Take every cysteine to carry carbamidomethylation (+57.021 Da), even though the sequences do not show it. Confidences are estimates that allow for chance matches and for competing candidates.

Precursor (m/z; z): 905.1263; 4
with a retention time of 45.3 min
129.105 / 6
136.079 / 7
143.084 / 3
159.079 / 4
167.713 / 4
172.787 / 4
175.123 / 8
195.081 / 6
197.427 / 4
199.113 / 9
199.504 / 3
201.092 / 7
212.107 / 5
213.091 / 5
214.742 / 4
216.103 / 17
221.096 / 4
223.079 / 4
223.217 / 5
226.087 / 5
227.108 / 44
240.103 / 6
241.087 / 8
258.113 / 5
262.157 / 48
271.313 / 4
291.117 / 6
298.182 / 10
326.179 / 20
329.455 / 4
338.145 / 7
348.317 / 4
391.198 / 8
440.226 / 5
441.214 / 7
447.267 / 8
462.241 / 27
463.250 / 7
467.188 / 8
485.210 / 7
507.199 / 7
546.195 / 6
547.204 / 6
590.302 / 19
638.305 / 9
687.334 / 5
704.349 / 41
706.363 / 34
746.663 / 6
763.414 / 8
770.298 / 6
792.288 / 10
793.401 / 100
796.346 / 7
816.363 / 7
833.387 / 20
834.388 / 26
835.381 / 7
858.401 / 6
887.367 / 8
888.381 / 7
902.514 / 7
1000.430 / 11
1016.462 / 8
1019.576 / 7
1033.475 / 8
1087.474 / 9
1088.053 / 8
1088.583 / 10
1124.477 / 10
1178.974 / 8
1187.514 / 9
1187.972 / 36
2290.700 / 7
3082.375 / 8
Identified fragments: 391.198 is y(3) +ESR, 833.387 is y(7), 1033.475 is y(9) +EA, 796.346 is b(7), 816.363 is y(7)-NH3, 143.084 is a(1)
Hits:
1. [Acetyl]-QEPEVNGGSGDAVPSGNEVSENMEEEAENQAESR (60%)

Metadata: The sample under study is from Homo sapiens. Peptides were produced with trypsin as the protease. Note that fragmentation was by HCD.